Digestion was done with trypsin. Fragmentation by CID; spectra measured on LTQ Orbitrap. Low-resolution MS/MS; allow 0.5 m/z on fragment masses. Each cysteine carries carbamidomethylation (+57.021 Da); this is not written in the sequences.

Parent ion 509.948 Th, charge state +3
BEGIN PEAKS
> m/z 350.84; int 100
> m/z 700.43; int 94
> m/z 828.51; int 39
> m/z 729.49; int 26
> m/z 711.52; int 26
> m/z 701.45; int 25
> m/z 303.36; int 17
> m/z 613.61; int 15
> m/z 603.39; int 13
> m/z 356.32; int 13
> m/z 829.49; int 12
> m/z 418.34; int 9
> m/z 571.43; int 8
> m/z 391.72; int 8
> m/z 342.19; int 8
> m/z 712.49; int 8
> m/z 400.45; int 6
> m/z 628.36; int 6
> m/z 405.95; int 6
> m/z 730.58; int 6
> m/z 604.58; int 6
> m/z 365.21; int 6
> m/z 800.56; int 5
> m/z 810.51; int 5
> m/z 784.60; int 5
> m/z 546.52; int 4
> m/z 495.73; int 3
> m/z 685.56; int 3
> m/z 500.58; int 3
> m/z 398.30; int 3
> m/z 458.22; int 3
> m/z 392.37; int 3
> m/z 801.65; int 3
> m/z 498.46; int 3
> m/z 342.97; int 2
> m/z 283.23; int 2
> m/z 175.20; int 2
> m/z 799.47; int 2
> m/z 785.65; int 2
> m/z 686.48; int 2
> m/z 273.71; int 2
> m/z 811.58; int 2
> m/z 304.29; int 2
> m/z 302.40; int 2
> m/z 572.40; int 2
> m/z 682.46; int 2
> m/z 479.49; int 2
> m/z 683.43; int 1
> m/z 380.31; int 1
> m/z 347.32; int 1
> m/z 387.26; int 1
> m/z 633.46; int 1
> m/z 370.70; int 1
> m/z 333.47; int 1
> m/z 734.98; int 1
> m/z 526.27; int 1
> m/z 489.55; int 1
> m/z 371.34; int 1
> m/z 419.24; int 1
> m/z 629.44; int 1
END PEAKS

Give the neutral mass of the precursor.
It comes to 1526.822 Da, via (m/z − 1.00728) × 3.

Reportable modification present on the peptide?
No reportable modification.

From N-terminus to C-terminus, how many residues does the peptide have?
Its length is 15 residues.

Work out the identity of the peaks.
303.36,y3 +GAR
418.34,y4 +D
546.52,y5 +K
603.39,y6 +G
700.43,y7 +P
350.84,y7++
400.45,y8++ +V
458.22,b4
628.36,b6 +LG
729.49,b7 +T
828.51,b8 +V
613.61,b12++
711.52,b7-H2O
356.32,b7-H2O++
810.51,b8-H2O
405.95,b8-H2O++
391.72,y8-NH3++ or y8-H2O++
571.43,b5 or y12++
419.24,y4 isotope
604.58,y6 isotope
629.44,b6 isotope
701.45,y7 isotope
712.49,b7-H2O isotope
730.58,b7 isotope
811.58,b8-H2O isotope
829.49,b8 isotope

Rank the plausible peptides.
RTEALGTVPGKDGAR (0.99)